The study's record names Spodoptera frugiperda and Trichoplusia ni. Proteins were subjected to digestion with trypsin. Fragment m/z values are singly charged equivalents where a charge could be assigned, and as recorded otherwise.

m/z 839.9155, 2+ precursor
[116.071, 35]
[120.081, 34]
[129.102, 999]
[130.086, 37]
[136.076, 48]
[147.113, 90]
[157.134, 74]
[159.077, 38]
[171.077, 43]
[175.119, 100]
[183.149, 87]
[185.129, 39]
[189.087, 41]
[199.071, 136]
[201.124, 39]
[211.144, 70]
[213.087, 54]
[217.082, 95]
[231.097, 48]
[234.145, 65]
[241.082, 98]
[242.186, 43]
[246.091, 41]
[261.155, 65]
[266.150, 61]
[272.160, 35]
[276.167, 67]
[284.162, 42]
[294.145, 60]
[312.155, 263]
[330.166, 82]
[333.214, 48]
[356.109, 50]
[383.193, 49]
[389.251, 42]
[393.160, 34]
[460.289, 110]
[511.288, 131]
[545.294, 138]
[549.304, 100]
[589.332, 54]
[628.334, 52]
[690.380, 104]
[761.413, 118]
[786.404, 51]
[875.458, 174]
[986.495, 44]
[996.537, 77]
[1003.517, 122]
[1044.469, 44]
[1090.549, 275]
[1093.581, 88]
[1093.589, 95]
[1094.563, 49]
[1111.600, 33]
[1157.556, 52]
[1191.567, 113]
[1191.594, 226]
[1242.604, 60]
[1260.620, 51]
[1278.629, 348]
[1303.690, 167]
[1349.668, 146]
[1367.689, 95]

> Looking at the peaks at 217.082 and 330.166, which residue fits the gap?
Subtraction gives 113.084, which matches the residue mass of leucine or isoleucine (L/I) (113.084).

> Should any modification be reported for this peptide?
None to report.

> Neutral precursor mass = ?
The value is 1677.816 Da, the product of (m/z − 1.00728) and 2.

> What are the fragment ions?
175.12 = y1 +R, 276.17 = y2 +T, 389.25 = y3 +L, 460.29 = y4 +A, 589.33 = y5 +E, 690.38 = y6 +T, 761.41 = y7 +A, 875.46 = y8 +N, 1003.52 = y9 +Q, 1090.55 = y10 +S, 1191.59 = y11 +T, 1278.63 = y12 +S, 1349.67 = y13 +A, 217.08 = b2 +ES, 330.17 = b3 +L, 986.50 = y9-NH3, 1260.62 = y12-H2O, 199.07 = b2-H2O, 312.16 = b3-H2O, 383.19 = b4-H2O, 189.09 = a2, 157.13 = int(LA-CO), 159.08 = int(AS), 185.13 = int(LA), 201.12 = int(SL), 213.09 = int(TE-H2O), 231.10 = int(TE), 272.16 = int(SLA)

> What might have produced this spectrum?
1. ESLASTSQNATEALTR, probability 99%

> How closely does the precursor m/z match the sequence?
Calculated m/z 839.9158 implies an error of -0.3 ppm.

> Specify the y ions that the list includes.
y1, y2, y3, y4, y5, y6, y7, y8, y9, y10, y11, y12 and y13.

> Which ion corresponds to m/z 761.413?
m/z 761.413, ion y7, the last 7 residues (ATEALTR), charge 1+.